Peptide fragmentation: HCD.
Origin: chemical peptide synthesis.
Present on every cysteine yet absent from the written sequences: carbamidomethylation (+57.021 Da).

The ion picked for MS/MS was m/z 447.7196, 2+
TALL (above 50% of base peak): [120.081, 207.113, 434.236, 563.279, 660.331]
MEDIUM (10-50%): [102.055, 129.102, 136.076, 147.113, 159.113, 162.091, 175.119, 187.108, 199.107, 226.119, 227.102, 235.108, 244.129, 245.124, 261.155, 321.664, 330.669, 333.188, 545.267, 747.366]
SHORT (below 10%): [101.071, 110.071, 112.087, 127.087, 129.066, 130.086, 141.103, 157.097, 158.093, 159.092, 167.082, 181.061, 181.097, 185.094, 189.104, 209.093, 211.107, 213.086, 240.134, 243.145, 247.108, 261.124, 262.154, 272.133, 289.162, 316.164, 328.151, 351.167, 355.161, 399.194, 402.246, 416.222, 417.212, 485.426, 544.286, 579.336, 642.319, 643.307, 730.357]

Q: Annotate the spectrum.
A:
y1 +R	175.119
y2 +S	262.154
y3 +A	333.188
y4 +T	434.236
y5 +E	563.279
y6 +P	660.331
y6++	330.669
y7 +S	747.366
b2 +FS	235.108
y1-NH3	158.093
y2-NH3	245.124
y3-NH3	316.164
y4-H2O	416.222
y4-NH3	417.212
y5-H2O	545.267
y6-H2O	642.319
y6-NH3	643.307
y6-H2O++	321.664
a2	207.113
int. SP-CO	157.097
int. SP-H2O	167.082
int. SP	185.094
int. PE-CO	199.107
int. PE-H2O	209.093
int. PE	227.102
int. PET	328.151
E immonium	102.055
R-NH3 immonium	112.087
F immonium	120.081

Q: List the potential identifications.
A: FSPETASR
Posterior probability: 0.99
Other contenders: n/a